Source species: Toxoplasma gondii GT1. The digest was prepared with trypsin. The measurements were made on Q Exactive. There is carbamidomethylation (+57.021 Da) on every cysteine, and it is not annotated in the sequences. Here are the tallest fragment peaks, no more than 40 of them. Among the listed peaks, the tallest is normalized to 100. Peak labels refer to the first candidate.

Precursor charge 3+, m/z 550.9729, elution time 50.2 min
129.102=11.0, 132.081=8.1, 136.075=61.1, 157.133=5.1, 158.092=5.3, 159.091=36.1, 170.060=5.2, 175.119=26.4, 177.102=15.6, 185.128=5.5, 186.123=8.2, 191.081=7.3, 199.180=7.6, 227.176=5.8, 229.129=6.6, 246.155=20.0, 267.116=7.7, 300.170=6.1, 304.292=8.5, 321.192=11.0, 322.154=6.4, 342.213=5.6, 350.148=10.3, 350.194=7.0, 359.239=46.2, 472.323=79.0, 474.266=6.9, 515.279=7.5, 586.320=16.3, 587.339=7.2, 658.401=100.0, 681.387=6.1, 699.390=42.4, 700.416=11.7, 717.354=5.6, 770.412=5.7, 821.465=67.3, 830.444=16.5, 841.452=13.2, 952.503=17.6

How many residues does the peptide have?
Residues: 14.

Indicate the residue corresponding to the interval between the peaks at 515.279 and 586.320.
The residue mass of alanine (A) is 71.037, which matches the gap of 71.041.

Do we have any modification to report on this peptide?
No reportable modification.

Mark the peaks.
y1	175.119
y2	246.155
y3	359.239
y4	472.323
y5	658.401
y6	821.465
y7	952.503
b2	186.123
b5	515.279
b6	586.320
b8	830.444
y1-NH3	158.092
y2-NH3	229.129
y3-NH3	342.213
y5-NH3^2	321.192
b7-H2O	681.387
internal IA-CO	157.133
internal IA	185.128
internal LL-CO	199.180
internal LL	227.176
internal WL	300.170
internal YW-CO	322.154
internal YW	350.148
imm. Y	136.075
imm. W	159.091

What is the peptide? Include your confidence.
{"GKESIALMYWLLAR": "high, 99%"}

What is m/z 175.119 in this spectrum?
The m/z 175.119 peak is y1, meaning the last residue (R), charge 1+.

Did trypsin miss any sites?
The missed-cleavage count is 1, with no cut after K2.

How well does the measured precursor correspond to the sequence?
Theory gives m/z 550.9727; the error is then +0.3 ppm.